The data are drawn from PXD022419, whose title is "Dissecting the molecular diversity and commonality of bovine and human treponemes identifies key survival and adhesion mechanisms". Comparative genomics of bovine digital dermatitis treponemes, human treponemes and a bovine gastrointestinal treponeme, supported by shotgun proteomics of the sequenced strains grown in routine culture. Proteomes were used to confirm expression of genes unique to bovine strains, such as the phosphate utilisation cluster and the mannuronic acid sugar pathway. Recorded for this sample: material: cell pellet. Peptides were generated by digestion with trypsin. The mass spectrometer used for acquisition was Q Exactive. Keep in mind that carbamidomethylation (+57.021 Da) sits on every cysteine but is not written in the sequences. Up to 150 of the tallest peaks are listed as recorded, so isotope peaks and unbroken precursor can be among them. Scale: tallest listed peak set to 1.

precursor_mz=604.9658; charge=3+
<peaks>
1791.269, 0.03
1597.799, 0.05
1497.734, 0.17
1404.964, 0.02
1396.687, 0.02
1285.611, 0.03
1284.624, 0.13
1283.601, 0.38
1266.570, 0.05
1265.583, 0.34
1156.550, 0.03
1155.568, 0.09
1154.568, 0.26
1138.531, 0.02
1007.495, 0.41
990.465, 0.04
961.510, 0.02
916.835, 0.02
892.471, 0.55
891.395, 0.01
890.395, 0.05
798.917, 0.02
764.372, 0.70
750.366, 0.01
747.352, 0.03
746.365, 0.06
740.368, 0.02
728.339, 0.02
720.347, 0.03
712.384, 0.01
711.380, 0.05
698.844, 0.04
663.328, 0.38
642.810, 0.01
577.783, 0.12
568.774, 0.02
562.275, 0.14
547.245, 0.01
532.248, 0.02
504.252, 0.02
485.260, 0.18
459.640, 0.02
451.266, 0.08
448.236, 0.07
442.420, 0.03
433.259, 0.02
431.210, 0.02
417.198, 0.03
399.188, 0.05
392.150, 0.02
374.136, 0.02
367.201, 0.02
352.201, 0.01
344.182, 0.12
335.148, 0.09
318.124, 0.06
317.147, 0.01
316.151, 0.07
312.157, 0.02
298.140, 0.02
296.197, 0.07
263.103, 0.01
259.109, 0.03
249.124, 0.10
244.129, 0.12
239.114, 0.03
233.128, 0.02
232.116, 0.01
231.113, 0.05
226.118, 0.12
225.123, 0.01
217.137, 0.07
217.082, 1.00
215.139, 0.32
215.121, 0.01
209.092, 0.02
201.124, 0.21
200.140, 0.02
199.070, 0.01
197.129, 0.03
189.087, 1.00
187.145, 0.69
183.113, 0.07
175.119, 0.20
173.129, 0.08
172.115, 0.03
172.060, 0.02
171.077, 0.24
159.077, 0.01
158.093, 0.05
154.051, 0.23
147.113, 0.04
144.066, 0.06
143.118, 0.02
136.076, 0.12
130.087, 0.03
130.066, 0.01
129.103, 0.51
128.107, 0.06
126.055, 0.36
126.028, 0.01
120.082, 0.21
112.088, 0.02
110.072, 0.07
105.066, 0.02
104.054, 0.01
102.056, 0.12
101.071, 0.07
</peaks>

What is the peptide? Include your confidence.
#1 SEVTIEFDKTTNLCR (99%)

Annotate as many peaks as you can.
189.087 → a2
217.082 → b2
764.372 → y6
187.145 → internal-TI-CO
892.471 → y7
1007.495 → y8
1283.601 → y10
663.328 → y5
1265.583 → y10-H2O
215.139 → internal-TI
1154.568 → y9
120.082 → F immonium
201.124 → internal-VT
175.119 → y1
1497.734 → y12
562.275 → y4
102.056 → E immonium
577.783 → y9++
344.182 → internal-TIE
244.129 → internal-DK
1155.568 → y9 isotope
335.148 → y2
173.129 → internal-VT-CO
448.236 → y3
316.151 → b3
183.113 → internal-VT-H2O
318.124 → y2-NH3
746.365 → y6-H2O
158.093 → y1-NH3
399.188 → b4-H2O
1266.570 → y10-NH3
990.465 → y8-NH3
698.844 → y11++
747.352 → y6-NH3
197.129 → internal-TI-H2O
417.198 → b4
1396.687 → y11
568.774 → y9-H2O++
740.368 → y12-H2O++
504.252 → y8++
431.210 → y3-NH3
798.917 → y13++
298.140 → b3-H2O
112.088 → R-NH3 immonium
199.070 → b2-H2O
263.103 → internal-FD
317.147 → internal-TTN

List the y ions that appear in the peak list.
y1, y2, y3, y4, y5, y6, y7, y8, y9, y10, y11, y12 and y13.